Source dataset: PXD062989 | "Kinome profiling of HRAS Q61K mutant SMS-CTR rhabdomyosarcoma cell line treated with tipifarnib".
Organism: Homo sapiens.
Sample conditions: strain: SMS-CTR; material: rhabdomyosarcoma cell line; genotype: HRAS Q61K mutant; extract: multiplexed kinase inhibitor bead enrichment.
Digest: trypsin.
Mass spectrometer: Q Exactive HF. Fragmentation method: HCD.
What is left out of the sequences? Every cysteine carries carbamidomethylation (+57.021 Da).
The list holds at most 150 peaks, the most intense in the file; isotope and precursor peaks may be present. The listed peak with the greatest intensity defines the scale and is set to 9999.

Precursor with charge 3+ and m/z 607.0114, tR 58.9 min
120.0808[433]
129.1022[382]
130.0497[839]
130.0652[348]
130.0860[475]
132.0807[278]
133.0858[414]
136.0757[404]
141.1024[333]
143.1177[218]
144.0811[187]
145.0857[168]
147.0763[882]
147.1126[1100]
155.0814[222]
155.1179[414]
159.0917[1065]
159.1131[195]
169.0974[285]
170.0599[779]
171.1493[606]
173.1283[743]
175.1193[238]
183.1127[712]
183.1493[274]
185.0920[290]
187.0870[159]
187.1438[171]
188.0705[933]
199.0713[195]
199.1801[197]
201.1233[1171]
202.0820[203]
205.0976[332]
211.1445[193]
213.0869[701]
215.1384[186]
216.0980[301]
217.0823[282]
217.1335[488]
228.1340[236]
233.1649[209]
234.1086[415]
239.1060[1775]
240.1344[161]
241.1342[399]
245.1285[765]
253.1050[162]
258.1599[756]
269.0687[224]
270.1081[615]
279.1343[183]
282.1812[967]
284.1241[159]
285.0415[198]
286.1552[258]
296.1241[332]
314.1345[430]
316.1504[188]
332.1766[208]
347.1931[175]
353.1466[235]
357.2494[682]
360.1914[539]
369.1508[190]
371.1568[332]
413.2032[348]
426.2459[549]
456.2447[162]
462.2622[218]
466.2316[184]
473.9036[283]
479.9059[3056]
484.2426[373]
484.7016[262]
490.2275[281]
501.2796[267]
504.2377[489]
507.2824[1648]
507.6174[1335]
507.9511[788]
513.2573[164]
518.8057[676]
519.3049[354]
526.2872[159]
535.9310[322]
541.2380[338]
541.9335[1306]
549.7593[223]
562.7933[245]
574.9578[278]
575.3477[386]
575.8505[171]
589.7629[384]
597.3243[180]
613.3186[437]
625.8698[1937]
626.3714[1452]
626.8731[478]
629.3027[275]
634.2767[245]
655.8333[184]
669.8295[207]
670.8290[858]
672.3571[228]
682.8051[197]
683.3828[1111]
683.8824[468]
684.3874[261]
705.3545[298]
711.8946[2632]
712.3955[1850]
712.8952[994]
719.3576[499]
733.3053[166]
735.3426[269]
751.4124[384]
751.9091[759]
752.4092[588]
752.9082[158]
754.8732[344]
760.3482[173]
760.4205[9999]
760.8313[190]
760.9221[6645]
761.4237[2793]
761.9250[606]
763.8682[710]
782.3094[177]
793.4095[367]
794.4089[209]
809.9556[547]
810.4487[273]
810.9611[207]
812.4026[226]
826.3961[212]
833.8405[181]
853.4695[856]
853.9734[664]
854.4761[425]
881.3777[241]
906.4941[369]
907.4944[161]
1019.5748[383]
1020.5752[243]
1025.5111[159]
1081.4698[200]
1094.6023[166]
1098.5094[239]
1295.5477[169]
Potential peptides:
  LSVPGDTILINNRPGPR | 0.99
Mass error: +0.7 ppm; Bonds covered: 11 of 16; Source protein: Epithelial discoidin domain-containing receptor 1 (DDR1, Q08345); Position in protein: 463-479; Taxon: Homo sapiens
Fragment ions:
- 175.1193: y1+
- 426.2459: y4+
- 462.2622: y8++
- 518.8057: y9++
- 575.3477: y10++
- 625.8698: y11++
- 683.3828: y12++
- 711.8946: y13++
- 760.4205: y14++
- 507.2824: y14+++
- 809.9556: y15++
- 853.4695: y16++
- 201.1233: b2+
- 793.4095: y7-NH3+
- 906.4941: y8-NH3+
- 1019.5748: y9-NH3+
- 751.4124: y14-H2O++
- 751.9091: y14-NH3++
- 183.1127: b2-H2O+
- 282.1812: b3-H2O+
- 173.1283: a2+
- 270.1081: internal PGD
- 371.1568: internal PGDT
- 484.2426: internal PGDTI
- 597.3243: internal PGDTIL
- 507.6174: y14+++ isotope
- 507.9511: y14+++ 2nd isotope
- 519.3049: y9++ isotope
- 575.8505: y10++ isotope
- 626.3714: y11++ isotope
- 626.8731: y11++ 2nd isotope
- 683.8824: y12++ isotope
- 684.3874: y12++ 2nd isotope
- 712.3955: y13++ isotope
- 712.8952: y13++ 2nd isotope
- 752.4092: y14-NH3++ isotope
- 752.9082: y14-NH3++ 2nd isotope
- 760.9221: y14++ isotope
- 761.4237: y14++ 2nd isotope
- 761.9250: y14++ 3rd isotope
- 794.4089: y7-NH3+ isotope
- 853.9734: y16++ isotope
- 854.4761: y16++ 2nd isotope
- 907.4944: y8-NH3+ isotope
- 1020.5752: y9-NH3+ isotope